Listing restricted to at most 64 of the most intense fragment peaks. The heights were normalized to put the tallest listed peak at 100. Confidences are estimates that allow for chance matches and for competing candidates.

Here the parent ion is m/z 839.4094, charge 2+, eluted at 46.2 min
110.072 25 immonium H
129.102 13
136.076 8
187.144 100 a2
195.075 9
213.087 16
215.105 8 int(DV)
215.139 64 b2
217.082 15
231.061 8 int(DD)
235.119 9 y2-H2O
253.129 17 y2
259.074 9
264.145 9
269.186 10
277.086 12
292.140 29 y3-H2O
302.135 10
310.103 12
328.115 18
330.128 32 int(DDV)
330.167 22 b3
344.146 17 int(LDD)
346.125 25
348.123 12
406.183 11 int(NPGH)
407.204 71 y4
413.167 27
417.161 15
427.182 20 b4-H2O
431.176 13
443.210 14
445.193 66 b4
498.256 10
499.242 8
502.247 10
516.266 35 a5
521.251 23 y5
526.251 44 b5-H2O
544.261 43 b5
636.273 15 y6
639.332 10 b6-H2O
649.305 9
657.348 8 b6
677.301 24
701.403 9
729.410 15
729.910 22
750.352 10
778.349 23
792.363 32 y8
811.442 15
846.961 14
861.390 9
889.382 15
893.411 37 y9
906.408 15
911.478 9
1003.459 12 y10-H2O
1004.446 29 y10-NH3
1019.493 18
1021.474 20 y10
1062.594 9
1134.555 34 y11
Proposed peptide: TLDDVIQTGVDNPGHP
Assignment confidence: 0.99
Also possible: nothing close
PTMs: none
Molecular formula: C71H112N20O27
Monoisotopic mass: 1676.8006 Da
Error: +2.2 ppm
Explained intensity: 63%
Bond coverage: 11 of 15
Precursor neutral mass: 1676.804 Da
Order taken from the database: T1-L2, G9-V10, P13-G14, H15-P16

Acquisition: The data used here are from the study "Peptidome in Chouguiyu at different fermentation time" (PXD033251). Origin (species): Siniperca chuatsi. Experimental condition: material: fermented fish (Chouguiyu); treatment: spontaneous fermentation; time: 8 days fermentation; extract: peptide extract (0.01 M HCl, ethanol deproteinised). Keep in mind that nobody digested this sample with a protease before measuring it. The spectra come from Q Exactive HF, and fragmentation was by HCD.